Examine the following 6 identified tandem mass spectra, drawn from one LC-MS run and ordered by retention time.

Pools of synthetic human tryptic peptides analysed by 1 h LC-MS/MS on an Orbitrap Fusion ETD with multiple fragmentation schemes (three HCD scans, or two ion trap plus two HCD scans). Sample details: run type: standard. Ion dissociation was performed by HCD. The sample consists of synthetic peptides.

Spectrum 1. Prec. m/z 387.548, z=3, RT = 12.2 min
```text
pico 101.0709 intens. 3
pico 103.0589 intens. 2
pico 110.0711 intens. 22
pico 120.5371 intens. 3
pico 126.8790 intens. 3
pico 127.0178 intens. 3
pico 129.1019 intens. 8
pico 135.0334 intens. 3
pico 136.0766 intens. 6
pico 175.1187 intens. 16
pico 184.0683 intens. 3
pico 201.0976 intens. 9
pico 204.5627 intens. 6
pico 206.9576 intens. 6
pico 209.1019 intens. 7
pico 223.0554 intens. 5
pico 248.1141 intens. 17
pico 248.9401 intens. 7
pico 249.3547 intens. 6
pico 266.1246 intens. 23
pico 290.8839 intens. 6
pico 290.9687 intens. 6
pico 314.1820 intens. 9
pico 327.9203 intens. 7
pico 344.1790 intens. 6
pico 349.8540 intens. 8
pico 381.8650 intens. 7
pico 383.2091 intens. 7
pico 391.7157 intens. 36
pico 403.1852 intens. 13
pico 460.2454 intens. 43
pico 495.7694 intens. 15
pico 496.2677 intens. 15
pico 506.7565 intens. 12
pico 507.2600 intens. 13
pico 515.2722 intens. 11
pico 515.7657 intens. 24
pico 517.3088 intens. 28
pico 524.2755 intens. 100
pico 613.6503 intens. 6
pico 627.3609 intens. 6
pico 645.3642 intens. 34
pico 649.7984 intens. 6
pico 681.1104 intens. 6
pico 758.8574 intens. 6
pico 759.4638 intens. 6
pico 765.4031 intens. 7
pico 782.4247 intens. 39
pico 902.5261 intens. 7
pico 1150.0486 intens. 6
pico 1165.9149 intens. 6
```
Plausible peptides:
  LGAHHQTLQR - secure, 99%
Mods: none
Peak identities: 175.12 [y1]; 517.31 [y4]; 645.36 [y5]; 782.42 [y6]; 391.72 [y6(2+)]; 460.25 [y7(2+)]; 495.77 [y8(2+)]; 524.28 [y9(2+)]; 349.85 [y9(3+)]; 627.36 [y5-H2O]; 314.18 [y5-H2O(2+)]; 765.40 [y6-NH3]; 515.27 [y9-H2O(2+)]; 515.77 [y9-NH3(2+)]; 209.10 [internal AH]; 266.12 [internal HQ]; 403.19 [internal HHQ]; 101.07 [imm(Q)]; 110.07 [imm(H)]; 496.27 [y8(2+) M+1]

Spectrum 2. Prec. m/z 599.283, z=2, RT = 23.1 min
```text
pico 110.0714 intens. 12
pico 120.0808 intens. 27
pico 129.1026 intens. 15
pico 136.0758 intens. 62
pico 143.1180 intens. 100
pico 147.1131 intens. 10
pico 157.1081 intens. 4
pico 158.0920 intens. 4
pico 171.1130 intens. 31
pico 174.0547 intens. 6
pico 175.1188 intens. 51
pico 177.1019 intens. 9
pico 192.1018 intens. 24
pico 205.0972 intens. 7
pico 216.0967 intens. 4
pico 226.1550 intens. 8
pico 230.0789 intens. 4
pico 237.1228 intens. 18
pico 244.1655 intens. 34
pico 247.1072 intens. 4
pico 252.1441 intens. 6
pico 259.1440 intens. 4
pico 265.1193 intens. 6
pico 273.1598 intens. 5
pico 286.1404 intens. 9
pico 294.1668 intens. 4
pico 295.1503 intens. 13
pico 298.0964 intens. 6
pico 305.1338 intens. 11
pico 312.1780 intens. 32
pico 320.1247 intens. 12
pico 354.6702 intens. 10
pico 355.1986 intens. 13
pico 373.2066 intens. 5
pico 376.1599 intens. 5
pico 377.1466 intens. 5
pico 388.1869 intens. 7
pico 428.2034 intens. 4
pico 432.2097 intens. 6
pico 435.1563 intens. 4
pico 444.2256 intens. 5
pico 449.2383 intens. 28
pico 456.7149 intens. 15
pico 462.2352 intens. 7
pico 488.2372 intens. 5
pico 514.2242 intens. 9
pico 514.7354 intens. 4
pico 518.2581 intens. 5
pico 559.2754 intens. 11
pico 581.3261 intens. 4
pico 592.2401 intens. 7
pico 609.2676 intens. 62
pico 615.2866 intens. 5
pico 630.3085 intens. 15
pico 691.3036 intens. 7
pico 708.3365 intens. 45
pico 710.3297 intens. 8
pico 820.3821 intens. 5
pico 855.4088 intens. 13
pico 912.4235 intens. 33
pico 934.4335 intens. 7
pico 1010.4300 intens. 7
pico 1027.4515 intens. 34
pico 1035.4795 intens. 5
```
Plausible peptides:
  GLDGFVC(+57.02)HHR - secure, 99%
Mods: carbamidomethylation on C7
Peak identities: 175.12 [y1]; 312.18 [y2]; 449.24 [y3]; 609.27 [y4]; 708.34 [y5]; 354.67 [y5(2+)]; 855.41 [y6]; 428.20 [y6(2+)]; 912.42 [y7]; 456.71 [y7(2+)]; 1027.45 [y8]; 514.22 [y8(2+)]; 171.11 [b2]; 286.14 [b3]; 157.11 [y1-H2O]; 158.09 [y1-NH3]; 294.17 [y2-H2O]; 295.15 [y2-NH3]; 432.21 [y3-NH3]; 592.24 [y4-NH3]; 691.30 [y5-NH3]; 1010.43 [y8-NH3]; 143.12 [a2]; 177.10 [internal GF-CO]; 205.10 [internal GF]; 298.10 [internal C(+57.02)H]; 320.12 [internal DGF]; 435.16 [internal C(+57.02)HH]; 110.07 [imm(H)]; 120.08 [imm(F)]

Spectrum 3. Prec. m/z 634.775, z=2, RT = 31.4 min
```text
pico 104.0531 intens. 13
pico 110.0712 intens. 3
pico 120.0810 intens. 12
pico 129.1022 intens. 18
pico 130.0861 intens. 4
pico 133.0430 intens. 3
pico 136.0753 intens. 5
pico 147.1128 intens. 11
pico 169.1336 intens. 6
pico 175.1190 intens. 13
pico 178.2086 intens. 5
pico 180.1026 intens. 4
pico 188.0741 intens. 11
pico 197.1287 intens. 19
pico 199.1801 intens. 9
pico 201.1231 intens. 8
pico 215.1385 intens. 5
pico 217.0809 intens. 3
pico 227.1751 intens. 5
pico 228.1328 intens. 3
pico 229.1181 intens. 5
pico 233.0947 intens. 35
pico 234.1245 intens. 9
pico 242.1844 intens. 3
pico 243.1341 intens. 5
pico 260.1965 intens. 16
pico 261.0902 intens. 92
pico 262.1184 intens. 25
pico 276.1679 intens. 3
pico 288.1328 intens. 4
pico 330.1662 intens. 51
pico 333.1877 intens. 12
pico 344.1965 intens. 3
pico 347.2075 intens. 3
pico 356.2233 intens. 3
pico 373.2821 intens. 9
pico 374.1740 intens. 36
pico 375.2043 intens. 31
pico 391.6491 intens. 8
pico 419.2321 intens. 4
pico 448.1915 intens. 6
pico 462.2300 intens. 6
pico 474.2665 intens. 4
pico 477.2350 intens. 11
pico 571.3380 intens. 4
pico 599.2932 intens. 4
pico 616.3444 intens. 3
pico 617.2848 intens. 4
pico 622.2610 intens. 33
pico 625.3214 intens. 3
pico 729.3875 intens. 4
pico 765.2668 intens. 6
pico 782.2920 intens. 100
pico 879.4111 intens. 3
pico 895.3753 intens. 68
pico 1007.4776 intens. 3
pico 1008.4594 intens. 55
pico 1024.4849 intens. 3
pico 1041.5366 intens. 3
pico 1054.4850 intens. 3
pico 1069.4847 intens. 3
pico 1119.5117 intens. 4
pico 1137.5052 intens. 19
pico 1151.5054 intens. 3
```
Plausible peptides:
  MELLC(+57.02)C(+57.02)EGTR - secure, 99%
Mods: carbamidomethylation on C5 and carbamidomethylation on C6
Peak identities: 175.12 [y1]; 276.17 [y2]; 333.19 [y3]; 462.23 [y4]; 622.26 [y5]; 782.29 [y6]; 391.65 [y6(2+)]; 895.38 [y7]; 448.19 [y7(2+)]; 1008.46 [y8]; 1137.51 [y9]; 261.09 [b2]; 374.17 [b3]; 765.27 [y6-NH3]; 233.09 [a2]; 199.18 [internal LL-CO]; 215.14 [internal EL-CO]; 227.18 [internal LL]; 243.13 [internal EL]; 104.05 [imm(M)]; 133.04 [imm(C(cam))]

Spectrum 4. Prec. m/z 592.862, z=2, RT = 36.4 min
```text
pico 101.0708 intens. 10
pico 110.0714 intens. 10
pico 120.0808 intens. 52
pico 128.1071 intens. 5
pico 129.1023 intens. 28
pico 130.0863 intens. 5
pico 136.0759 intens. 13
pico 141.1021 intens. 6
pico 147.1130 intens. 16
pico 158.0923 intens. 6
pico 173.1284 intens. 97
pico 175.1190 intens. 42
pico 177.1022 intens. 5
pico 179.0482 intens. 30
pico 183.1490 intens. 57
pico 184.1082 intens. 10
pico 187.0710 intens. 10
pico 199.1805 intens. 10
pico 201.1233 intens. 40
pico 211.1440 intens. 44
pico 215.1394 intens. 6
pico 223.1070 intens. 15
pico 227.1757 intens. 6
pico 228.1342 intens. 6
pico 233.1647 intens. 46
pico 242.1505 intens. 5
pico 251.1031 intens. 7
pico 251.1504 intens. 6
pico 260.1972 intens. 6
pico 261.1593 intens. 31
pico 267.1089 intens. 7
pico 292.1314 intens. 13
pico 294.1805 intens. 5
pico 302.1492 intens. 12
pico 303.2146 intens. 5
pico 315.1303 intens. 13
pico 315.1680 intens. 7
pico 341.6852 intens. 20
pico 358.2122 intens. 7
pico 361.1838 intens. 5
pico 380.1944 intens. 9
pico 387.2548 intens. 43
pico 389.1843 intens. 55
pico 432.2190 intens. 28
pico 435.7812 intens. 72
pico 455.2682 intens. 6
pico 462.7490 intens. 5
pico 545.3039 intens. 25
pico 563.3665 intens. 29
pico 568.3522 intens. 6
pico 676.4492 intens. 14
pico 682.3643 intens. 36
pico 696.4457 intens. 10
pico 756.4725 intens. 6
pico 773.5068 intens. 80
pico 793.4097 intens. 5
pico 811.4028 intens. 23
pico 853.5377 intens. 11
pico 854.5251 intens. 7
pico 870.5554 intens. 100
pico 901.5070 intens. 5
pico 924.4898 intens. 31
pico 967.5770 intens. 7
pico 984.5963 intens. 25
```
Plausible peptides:
  SLNPPIFLKR - secure, 99%
Mods: none
Peak identities: 175.12 [y1]; 303.21 [y2]; 563.37 [y4]; 676.45 [y5]; 773.51 [y6]; 387.25 [y6(2+)]; 870.56 [y7]; 435.78 [y7(2+)]; 984.60 [y8]; 201.12 [b2]; 315.17 [b3]; 158.09 [y1-NH3]; 756.47 [y6-NH3]; 967.58 [y8-NH3]; 173.13 [a2]; 183.15 [internal PI-CO]; 211.14 [internal PI]; 228.13 [internal LN]; 233.16 [internal IF-CO]; 261.16 [internal IF]; 358.21 [internal PIF]; 455.27 [internal PPIF]; 568.35 [internal PPIFL]; 696.45 [internal PPIFLK]; 120.08 [imm(F)]

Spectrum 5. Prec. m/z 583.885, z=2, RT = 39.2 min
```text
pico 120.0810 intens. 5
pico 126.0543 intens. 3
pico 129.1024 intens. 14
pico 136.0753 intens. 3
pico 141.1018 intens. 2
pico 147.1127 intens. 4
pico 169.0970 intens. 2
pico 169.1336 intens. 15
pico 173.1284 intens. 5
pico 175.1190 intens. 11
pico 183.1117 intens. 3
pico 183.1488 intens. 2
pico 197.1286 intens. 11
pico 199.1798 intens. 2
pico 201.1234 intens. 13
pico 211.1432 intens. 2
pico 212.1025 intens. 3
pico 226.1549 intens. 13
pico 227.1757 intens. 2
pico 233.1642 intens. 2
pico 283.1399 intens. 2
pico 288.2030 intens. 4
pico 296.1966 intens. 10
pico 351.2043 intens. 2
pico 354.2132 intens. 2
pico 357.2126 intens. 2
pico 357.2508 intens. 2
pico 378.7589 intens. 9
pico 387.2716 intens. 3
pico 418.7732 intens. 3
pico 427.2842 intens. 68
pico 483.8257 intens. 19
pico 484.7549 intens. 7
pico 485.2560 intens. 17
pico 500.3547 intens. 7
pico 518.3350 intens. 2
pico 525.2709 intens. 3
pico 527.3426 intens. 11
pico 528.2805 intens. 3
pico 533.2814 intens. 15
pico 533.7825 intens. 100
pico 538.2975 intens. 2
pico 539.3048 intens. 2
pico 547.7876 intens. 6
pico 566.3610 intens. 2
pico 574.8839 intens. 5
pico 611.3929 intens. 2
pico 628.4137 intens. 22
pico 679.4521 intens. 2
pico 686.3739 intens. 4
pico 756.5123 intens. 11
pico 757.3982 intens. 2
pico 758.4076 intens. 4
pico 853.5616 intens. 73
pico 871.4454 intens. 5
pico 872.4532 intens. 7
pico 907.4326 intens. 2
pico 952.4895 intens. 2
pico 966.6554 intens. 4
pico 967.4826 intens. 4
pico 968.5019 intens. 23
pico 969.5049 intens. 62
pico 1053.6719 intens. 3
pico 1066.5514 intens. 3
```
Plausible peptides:
  LSLPKQLVLR - secure, 99%
Mods: none
Peak identities: 175.12 [y1]; 288.20 [y2]; 387.27 [y3]; 500.35 [y4]; 628.41 [y5]; 756.51 [y6]; 378.76 [y6(2+)]; 853.56 [y7]; 427.28 [y7(2+)]; 483.83 [y8(2+)]; 1053.67 [y9]; 527.34 [y9(2+)]; 201.12 [b2]; 611.39 [y5-NH3]; 418.77 [y7-NH3(2+)]; 518.34 [y9-H2O(2+)]; 183.11 [b2-H2O]; 296.20 [b3-H2O]; 173.13 [a2]; 574.88 [precursor-H2O(2+)]; 183.15 [internal LP-CO]; 211.14 [internal LP]; 226.15 [internal PK]; 354.21 [internal PKQ]; 679.45 [internal PKQLVL]

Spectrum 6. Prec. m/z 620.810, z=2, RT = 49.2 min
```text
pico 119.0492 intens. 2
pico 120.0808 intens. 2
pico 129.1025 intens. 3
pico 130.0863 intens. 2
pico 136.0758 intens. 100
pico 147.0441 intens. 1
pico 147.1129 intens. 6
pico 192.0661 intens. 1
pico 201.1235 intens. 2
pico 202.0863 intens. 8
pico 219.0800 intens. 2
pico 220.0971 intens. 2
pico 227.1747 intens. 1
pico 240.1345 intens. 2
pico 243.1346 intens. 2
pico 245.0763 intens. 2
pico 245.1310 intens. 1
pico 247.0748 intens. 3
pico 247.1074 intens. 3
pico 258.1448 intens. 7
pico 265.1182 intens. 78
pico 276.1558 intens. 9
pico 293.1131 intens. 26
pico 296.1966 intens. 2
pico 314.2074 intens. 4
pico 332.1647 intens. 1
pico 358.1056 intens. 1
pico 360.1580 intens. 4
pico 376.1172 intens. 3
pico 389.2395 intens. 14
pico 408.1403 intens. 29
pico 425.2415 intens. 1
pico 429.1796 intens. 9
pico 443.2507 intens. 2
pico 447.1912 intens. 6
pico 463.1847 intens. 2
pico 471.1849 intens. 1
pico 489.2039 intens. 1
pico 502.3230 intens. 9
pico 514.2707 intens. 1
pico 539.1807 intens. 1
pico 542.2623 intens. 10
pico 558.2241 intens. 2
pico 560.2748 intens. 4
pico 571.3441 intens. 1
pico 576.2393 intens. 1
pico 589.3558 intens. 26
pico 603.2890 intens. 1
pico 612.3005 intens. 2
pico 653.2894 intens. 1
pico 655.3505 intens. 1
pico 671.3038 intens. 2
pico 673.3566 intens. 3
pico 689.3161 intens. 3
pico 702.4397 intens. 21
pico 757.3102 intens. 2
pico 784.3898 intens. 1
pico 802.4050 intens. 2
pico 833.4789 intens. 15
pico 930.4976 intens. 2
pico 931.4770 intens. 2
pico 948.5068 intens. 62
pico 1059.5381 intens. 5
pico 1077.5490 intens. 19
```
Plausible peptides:
  YEDMLSLLEK - secure, 99%
Mods: none
Peak identities: 147.11 [y1]; 276.16 [y2]; 389.24 [y3]; 502.32 [y4]; 589.36 [y5]; 702.44 [y6]; 833.48 [y7]; 948.51 [y8]; 1077.55 [y9]; 293.11 [b2]; 408.14 [b3]; 539.18 [b4]; 129.10 [y1-H2O]; 130.09 [y1-NH3]; 258.14 [y2-H2O]; 571.34 [y5-H2O]; 930.50 [y8-H2O]; 931.48 [y8-NH3]; 1059.54 [y9-H2O]; 265.12 [a2]; 612.30 [precursor-NH3(2+)]; 201.12 [internal LS]; 219.08 [internal DM-CO]; 227.17 [internal LL]; 243.13 [internal LE]; 245.08 [internal ED]; 245.13 [internal ML]; 247.07 [internal DM]; 296.20 [internal LSL-H2O]; 314.21 [internal LSL]; 332.16 [internal MLS]; 358.11 [internal EDM-H2O]; 360.16 [internal DML]; 376.12 [internal EDM]; 443.25 [internal SLLE]; 447.19 [internal DMLS]; 489.20 [internal EDML]; 136.08 [imm(Y)]